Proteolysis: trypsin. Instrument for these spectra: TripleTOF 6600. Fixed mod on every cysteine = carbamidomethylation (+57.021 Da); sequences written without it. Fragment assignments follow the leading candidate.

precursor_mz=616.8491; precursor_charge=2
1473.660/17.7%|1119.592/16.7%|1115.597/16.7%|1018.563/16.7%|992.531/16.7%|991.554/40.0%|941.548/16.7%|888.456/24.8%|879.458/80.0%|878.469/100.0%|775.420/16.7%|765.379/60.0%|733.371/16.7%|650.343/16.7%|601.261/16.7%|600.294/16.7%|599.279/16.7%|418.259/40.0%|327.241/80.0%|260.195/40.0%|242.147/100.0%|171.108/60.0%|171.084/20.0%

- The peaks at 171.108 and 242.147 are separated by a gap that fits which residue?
  A difference of 71.039 is observed; it matches alanine (A), residue mass 71.037.

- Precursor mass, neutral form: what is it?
  1231.684 Da, where the mass equals 2 times (m/z − 1.00728).

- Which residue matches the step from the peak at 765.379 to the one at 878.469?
  Delta = 113.090; match: leucine or isoleucine (L/I) (residue mass 113.084).

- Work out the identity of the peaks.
  260.195 is y2, 418.259 is y4, 650.343 is y6, 765.379 is y7, 878.469 is y8, 991.554 is y9, 1119.592 is y11, 171.108 is b2, 242.147 is b3

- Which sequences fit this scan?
  1. LGALLDTMSALK	0.99

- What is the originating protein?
  ACT domain-containing protein ACR (LOC101510838, A0A1S2YMI4), residues 111 to 122.

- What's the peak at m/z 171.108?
  The signal at m/z 171.108 corresponds to b2, namely the first 2 residues (LG), charge 1+.

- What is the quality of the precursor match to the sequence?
  Computed m/z 616.8496, giving -0.8 ppm error.

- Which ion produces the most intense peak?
  mz=242.147; ion=b3; description=the first 3 residues (LGA), charge 1+